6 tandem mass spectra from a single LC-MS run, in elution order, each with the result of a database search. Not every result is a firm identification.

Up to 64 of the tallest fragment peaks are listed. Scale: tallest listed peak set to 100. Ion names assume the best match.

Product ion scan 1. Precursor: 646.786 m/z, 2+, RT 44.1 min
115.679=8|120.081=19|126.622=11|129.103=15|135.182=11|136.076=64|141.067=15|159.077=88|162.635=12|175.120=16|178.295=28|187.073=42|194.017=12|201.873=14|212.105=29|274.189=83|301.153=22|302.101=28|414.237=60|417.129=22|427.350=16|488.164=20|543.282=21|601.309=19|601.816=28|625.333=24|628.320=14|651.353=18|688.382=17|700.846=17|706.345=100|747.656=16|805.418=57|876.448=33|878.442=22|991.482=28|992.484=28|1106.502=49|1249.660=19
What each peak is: 129.103 -> y1-H2O, 136.076 -> immonium Y, 159.077 -> a2, 187.073 -> b2, 301.153 -> y3, 302.101 -> b3, 414.237 -> y4, 417.129 -> b4, 488.164 -> b5, 543.282 -> y5, 706.345 -> y6, 805.418 -> y7, 876.448 -> y8, 991.482 -> y9, 992.484 -> y9 isotope, 1106.502 -> y10
Sequence: DADDAVYELN[Ammonia-loss]GK (medium)

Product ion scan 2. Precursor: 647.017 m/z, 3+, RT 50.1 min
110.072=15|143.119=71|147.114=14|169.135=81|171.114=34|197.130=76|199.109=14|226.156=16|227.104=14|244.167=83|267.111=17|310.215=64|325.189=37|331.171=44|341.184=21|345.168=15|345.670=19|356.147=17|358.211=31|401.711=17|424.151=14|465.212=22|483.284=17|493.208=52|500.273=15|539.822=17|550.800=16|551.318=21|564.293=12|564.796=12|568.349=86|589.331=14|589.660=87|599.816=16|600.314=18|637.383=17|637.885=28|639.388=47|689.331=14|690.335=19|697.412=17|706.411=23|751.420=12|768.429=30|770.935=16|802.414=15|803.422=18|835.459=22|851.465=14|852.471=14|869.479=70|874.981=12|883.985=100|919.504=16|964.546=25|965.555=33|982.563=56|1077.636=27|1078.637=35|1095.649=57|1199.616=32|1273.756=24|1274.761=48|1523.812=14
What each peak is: 147.114 -> y1, 226.156 -> y2-H2O, 244.167 -> y2, 325.189 -> internal-GPLG, 483.284 -> y10++, 539.822 -> y11++, 551.318 -> y6-NH3, 568.349 -> y6, 835.459 -> y18++, 874.981 -> y19-H2O++, 883.985 -> y19++, 965.555 -> y10, 1078.637 -> y11, 1523.812 -> b17-H2O
Sequence: GDPGPP[Oxidation]GPLGLDGKPGLPGPK (very low) or GDP[Oxidation]GPPGPLGLDGKPGLPGPK (very low)
The site of the modification is ambiguous.

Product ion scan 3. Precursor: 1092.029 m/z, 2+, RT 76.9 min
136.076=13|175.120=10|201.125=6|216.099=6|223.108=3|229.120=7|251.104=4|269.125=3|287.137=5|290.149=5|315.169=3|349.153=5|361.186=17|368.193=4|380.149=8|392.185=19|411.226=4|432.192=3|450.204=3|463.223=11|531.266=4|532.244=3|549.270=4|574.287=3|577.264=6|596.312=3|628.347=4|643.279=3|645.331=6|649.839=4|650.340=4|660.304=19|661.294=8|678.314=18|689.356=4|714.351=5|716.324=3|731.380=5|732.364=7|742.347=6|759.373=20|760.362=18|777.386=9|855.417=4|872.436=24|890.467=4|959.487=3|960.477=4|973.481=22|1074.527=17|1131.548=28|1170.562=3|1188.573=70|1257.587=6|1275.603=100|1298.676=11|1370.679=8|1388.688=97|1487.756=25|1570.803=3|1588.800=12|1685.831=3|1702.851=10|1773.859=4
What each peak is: none made
Sequence: none found

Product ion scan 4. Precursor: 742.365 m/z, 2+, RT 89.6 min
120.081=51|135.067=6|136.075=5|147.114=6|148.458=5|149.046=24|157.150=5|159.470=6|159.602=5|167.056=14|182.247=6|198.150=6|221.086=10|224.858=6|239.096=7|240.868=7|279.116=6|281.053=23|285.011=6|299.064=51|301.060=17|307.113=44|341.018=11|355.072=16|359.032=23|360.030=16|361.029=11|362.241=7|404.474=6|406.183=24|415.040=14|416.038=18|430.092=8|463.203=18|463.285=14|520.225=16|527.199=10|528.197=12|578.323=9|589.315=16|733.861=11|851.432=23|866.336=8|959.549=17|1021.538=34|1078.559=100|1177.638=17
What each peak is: 120.081 -> immonium F, 147.114 -> y1, 279.116 -> a2, 307.113 -> b2, 362.241 -> y3, 406.183 -> b3, 463.203 -> b4, 463.285 -> y4, 520.225 -> b5, 578.323 -> y5, 589.315 -> y11++, 733.861 -> parent-NH3++, 851.432 -> y7, 1021.538 -> y9, 1078.559 -> y10, 1177.638 -> y11
Sequence: [Formyl]-MFVGGLSWDTSKK (fairly high)

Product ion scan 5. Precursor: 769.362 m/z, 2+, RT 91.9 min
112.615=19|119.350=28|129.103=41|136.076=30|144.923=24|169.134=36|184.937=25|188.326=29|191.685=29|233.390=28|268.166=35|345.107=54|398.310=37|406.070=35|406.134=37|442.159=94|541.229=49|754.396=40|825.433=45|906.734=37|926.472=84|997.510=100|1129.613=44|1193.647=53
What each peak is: 129.103 -> y1-H2O, 268.166 -> internal-PVA, 345.107 -> b3, 442.159 -> b4, 541.229 -> b5, 754.396 -> y6, 825.433 -> y7, 926.472 -> y8, 997.510 -> y9, 1193.647 -> y11
Sequence: [Formyl]-SNDPVATAFAEM[Oxidation]LK (low)

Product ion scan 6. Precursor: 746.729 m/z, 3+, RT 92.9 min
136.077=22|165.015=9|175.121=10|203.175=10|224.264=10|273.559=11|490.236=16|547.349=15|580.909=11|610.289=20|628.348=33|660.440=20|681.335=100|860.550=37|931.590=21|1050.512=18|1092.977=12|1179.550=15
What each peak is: 490.236 -> b9++, 547.349 -> y5, 610.289 -> b5, 660.440 -> y6, 681.335 -> b6, 860.550 -> y8, 931.590 -> y9, 1050.512 -> b10, 1179.550 -> b11
Sequence: RN[Ammonia-loss]QDLAPNSAEQASILSLVTK (low) or RNQ[Ammonia-loss]DLAPNSAEQASILSLVTK (very low)
The site of the modification is ambiguous.

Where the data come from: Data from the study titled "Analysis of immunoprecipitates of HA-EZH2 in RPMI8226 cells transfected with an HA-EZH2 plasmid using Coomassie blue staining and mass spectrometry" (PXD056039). The material is from Homo sapiens. Sample details: strain: RPMI8226; material: myeloma cell line immunoprecipitate; genotype: transfected with HA-EZH2 plasmid; treatment: anti-HA immunoprecipitation (bait HA-EZH2); extract: anti-HA immunoprecipitate, SDS-PAGE gel band, trypsin digest. Enzymatic digestion was performed using trypsin. These are HCD spectra acquired on LTQ Orbitrap.